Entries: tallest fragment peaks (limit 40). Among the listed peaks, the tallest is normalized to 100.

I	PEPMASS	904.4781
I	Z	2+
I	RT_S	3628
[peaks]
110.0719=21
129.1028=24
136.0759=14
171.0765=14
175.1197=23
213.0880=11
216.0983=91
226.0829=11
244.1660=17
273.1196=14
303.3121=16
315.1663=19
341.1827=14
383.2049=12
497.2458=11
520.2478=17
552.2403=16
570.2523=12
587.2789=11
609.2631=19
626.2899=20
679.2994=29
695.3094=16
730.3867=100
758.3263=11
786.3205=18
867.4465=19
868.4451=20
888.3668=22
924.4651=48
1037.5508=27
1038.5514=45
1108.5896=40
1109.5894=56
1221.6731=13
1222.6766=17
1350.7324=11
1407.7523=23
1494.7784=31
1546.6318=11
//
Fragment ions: 110.0719: H immonium, 175.1197: y1, 216.0983: b2, 273.1196: SGGA internal, 315.1663: b3, 520.2478: y6, 570.2523: b7-NH3, 587.2789: b7, 730.3867: y8, 867.4465: y9, 868.4451: y9 M+1, 924.4651: y10, 1037.5508: y11, 1108.5896: y12, 1221.6731: y13, 1222.6766: y13 M+1
Peptide: TNVSGGAIALGHPLGGSGSR [very high]
Mods: none | Precursor error: +4.4 ppm | Share of listed intensity explained: 51% | Bond coverage: 10 of 19 | Source protein: 3-ketoacyl-CoA thiolase, mitochondrial (Acaa2, Q8BWT1) | Taxon: Mus musculus | Neutral mass: 1806.942 Da

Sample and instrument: Sample origin: Mus musculus. The sample: strain: C57BL/6J; material: isolated lung alveolar type 2 cells; genotype: Sftpc I73T knock-in (I73T/CreERT). Enzyme used for proteolysis: trypsin. The instrument in this experiment was Q Exactive HF; ions were fragmented by HCD.